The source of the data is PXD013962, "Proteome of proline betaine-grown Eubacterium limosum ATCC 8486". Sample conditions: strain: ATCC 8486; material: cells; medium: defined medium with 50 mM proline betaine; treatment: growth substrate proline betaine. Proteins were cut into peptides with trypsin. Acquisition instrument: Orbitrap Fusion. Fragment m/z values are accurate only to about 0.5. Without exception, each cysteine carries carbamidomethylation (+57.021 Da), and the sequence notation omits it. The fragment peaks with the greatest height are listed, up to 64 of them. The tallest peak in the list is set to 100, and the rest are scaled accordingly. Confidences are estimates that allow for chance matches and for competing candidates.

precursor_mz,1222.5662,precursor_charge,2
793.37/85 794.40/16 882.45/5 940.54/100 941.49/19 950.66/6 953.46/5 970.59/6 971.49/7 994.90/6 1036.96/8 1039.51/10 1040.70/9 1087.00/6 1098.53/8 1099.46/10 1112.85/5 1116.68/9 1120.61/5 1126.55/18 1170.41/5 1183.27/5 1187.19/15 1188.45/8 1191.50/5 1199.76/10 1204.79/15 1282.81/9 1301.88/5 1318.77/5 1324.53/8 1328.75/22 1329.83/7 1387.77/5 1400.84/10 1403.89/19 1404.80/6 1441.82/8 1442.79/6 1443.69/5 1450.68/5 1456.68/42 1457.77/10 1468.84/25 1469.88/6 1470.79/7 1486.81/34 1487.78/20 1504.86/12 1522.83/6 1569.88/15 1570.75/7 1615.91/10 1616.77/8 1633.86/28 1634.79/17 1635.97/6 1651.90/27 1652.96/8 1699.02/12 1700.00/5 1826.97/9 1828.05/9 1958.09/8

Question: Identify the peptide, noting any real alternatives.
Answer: ATVTNMGAELGATTSVFPSDDMTK [0.99]

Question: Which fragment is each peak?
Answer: y(7) (793.37) | y(7) 13C (794.40) | y(8) (940.54) | y(8) 13C (941.49) | b(10)-H2O (970.59) | b(10)-NH3 (971.49) | y(9) (1039.51) | y(21)^2+ (1087.00) | b(12)-H2O (1098.53) | b(12) (1116.68) | y(10) (1126.55) | y(23)^2+ (1187.19) | b(13)-H2O (1199.76) | b(14) (1318.77) | y(12) (1328.75) | y(12) 13C (1329.83) | b(15)-H2O (1387.77) | y(14) (1456.68) | y(14) 13C (1457.77) | b(16)-H2O (1486.81) | b(16) (1504.86) | y(15) (1569.88) | y(15) 13C (1570.75) | b(17)-H2O (1633.86) | b(17)-H2O 13C (1634.79) | b(17) (1651.90) | b(17) 13C (1652.96) | y(16) (1699.02) | y(16) 13C (1700.00) | y(18) (1826.97) | y(18) 13C (1828.05) | y(19) (1958.09)

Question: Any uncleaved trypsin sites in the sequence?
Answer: None present.

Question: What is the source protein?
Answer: Aconitate hydratase (PTZ04_21060, A0ABT5UUX0), residues 208 to 231 (shared; other genes: 1).

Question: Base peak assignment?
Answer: You are looking at y(8) at m/z 940.54, which corresponds to the last 8 residues (FPSDDMTK), charge 1+.

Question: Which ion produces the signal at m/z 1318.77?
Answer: The peak at m/z 1318.77 belongs to b(14), i.e. the first 14 residues (ATVTNMGAELGATT), charge 1+.